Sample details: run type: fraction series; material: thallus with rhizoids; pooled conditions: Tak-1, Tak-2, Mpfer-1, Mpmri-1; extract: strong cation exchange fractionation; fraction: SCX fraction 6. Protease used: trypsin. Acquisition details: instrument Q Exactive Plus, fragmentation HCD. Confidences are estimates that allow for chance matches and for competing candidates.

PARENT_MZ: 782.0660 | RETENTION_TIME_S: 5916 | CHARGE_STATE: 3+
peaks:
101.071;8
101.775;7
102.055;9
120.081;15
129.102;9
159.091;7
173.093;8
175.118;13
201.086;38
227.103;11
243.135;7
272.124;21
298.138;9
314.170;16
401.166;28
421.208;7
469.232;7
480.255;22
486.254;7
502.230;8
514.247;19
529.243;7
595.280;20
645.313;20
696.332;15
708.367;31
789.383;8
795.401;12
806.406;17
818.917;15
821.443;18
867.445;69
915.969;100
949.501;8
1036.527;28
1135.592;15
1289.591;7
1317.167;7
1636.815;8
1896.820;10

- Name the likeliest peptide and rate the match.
  * AEAELPPPEFQVSQLIDSFAR (0.99)

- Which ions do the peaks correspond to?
  m/z 915.969: y16²⁺
m/z 867.445: y15²⁺
m/z 201.086: b2
m/z 1036.527: y9
m/z 401.166: b4
m/z 480.255: y4
m/z 272.124: b3
m/z 595.280: y5
m/z 514.247: b5
m/z 821.443: y7
m/z 314.170: int(AEL)
m/z 696.332: int(PPPEFQ)
m/z 1135.592: y10
m/z 120.081: imm F
m/z 818.917: y14²⁺
m/z 175.118: y1
m/z 227.103: int(PE)
m/z 102.055: imm E
m/z 1636.815: b15
m/z 173.093: a2
m/z 502.230: int(PEFQ)
m/z 949.501: y8
m/z 101.071: imm Q
m/z 421.208: int(PPPE)
m/z 486.254: a5
m/z 243.135: int(EL)

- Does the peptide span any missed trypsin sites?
  It has none.

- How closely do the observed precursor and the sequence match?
  Theoretical m/z = 782.0655, thus error = +0.6 ppm.

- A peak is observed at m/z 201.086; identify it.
  The ion b2 gives the peak at m/z 201.086; it corresponds to the first 2 residues (AE), charge 1+.